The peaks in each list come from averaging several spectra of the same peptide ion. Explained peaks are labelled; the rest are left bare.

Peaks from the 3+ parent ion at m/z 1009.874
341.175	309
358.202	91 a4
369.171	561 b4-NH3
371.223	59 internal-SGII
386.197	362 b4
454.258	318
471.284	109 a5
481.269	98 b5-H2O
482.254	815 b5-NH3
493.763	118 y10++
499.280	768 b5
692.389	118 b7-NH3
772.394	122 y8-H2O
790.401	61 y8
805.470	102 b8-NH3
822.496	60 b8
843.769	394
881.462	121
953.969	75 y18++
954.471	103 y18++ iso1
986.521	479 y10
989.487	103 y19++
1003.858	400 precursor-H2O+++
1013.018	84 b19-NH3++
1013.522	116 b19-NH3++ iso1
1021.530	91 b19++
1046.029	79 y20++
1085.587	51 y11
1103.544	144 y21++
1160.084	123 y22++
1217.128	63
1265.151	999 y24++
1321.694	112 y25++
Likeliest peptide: QSGIIPLLDLAQQQHGGWVPVAAMDAIAK - high, 90%
Order taken from the database: Q1-I4, P6-L7, Q12-W18, P20-V21, A22-K29

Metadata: The sample was taken from Zea mays. The technique used to fragment the peptides was CID.